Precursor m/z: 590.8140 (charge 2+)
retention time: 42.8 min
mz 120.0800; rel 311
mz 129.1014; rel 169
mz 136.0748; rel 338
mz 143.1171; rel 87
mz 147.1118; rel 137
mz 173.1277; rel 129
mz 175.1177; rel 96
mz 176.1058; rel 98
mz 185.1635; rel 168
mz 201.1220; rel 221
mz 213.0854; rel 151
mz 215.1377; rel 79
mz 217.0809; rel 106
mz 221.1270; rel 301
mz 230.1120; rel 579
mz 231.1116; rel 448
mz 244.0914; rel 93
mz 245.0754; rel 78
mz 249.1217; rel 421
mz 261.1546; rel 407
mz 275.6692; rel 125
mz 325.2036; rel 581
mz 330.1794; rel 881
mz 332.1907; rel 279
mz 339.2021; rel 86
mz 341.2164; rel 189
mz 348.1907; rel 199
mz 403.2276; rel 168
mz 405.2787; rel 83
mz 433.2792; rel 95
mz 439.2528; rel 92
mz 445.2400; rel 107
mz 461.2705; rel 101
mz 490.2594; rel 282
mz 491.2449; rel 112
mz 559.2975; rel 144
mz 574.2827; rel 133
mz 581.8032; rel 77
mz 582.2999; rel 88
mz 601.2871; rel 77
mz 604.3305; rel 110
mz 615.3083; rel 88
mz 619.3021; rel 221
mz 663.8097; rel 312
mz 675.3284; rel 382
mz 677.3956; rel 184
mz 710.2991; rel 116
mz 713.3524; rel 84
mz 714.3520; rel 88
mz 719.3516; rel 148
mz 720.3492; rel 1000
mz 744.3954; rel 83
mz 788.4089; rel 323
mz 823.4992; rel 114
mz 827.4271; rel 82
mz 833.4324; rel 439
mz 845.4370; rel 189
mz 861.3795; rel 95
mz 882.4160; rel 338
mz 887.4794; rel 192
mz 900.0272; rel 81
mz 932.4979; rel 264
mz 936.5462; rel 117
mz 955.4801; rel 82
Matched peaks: 261.1546 [y2 +KN], 332.1907 [y3 +A], 403.2276 [y4 +A], 490.2594 [y5 +S], 619.3021 [y6 +E], 720.3492 [y7 +T], 833.4324 [y8 +L], 932.4979 [y9 +V], 249.1217 [b2 +FT], 348.1907 [b3 +V], 461.2705 [b4 +L], 601.2871 [y6-H2O], 231.1116 [b2-H2O], 330.1794 [b3-H2O], 221.1270 [a2], 433.2792 [a4], 581.8032 [parent-H2O 2+], 582.2999 [parent-NH3 2+], 173.1277 [internal-TV-CO], 201.1220 [internal-TV], 215.1377 [internal-LT], 217.0809 [internal-ES], 230.1120 [internal-SAA], 120.0800 [immonium F]
Sequences that fit:
1) FTVLTESAAKN (confidence 0.99)
Formula: C52H85N13O18; Calculated monoisotopic mass: 1179.6136 Da; Intensity explained: 53%; Backbone bonds with an ion: 8 of 10; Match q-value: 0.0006; From protein: Neurofilament light polypeptide (NEFL, P07196); Residues: 284-294; Peptide ends: one end was not made by the enzyme; Order not fixed by the main ion series: F1-T2, K10-N11

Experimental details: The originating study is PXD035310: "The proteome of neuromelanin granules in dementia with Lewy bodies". The sample comes from Homo sapiens. Protease: trypsin. Precursors were fragmented using HCD; instrument: Orbitrap Fusion Lumos.